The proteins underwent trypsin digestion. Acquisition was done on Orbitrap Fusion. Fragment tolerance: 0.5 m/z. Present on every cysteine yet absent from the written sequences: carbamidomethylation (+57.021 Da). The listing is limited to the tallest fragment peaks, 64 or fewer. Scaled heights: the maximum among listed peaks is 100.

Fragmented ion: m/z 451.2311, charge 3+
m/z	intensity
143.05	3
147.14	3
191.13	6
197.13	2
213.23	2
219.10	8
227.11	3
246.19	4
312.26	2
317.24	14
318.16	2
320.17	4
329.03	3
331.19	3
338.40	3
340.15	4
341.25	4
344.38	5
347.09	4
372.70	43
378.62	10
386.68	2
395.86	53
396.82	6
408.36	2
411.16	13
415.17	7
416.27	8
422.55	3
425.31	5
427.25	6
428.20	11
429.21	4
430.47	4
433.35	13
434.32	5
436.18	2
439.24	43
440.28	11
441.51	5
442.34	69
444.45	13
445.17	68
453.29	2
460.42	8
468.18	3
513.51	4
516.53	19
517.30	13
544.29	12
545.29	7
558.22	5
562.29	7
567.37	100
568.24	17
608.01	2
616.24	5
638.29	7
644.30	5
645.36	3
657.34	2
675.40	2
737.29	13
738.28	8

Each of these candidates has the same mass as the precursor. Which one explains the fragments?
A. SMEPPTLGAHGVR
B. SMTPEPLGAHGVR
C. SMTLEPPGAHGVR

C, that is, SMTLEPPGAHGVR. Matched ions (b and y): 5 for A, 6 for B and 11 for C.

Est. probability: 0.99
Fragment assignments: 331.19 = y3 | 468.18 = y4 | 395.86 = y8^2+ | 460.42 = y9^2+ | 567.37 = y11^2+ | 219.10 = b2 | 320.17 = b3 | 433.35 = b4 | 562.29 = b5 | 544.29 = b5-H2O | 191.13 = a2 | 378.62 = b7^2+ or y11^3+ | 445.17 = prec-H2O^3+ | 434.32 = b4 M+1